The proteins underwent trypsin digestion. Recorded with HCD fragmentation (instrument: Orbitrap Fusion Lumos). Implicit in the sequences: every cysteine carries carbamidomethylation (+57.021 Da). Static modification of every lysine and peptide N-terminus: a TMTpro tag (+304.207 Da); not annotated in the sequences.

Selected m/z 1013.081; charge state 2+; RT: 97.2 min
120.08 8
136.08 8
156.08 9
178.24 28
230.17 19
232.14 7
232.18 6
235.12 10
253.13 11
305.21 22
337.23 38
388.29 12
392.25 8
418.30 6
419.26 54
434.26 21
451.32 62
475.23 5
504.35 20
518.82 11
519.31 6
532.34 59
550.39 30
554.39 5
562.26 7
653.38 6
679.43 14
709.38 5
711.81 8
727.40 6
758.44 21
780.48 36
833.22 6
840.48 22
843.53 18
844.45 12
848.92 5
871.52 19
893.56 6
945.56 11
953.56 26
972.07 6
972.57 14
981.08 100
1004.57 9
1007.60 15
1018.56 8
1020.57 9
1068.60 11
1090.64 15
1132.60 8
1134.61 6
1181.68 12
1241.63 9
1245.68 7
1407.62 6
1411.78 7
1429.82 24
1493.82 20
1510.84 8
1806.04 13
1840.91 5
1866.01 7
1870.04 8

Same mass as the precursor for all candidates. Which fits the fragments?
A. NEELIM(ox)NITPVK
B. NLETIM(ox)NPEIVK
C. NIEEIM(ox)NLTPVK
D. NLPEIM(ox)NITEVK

Answer D: NLPEIM(ox)NITEVK.

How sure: 0.99
Annotated peaks:
ion	m/z
tag ion	305.21
b1	419.26
y1	451.32
a2	504.35
b2	532.34
y2	550.39
y3	679.43
b4	758.44
y4	780.48
a5	843.53
b5	871.52
y5	893.56
parent-CH4SO²⁺	981.08
parent-NH3²⁺	1004.57
y6	1007.60
b6	1018.56
b7-CH4SO	1068.60
y7-CH4SO	1090.64
b7	1132.60
b8-CH4SO	1181.68
b8	1245.68
b10-CH4SO	1411.78
y10-CH4SO	1429.82
y10	1493.82
b11-CH4SO	1510.84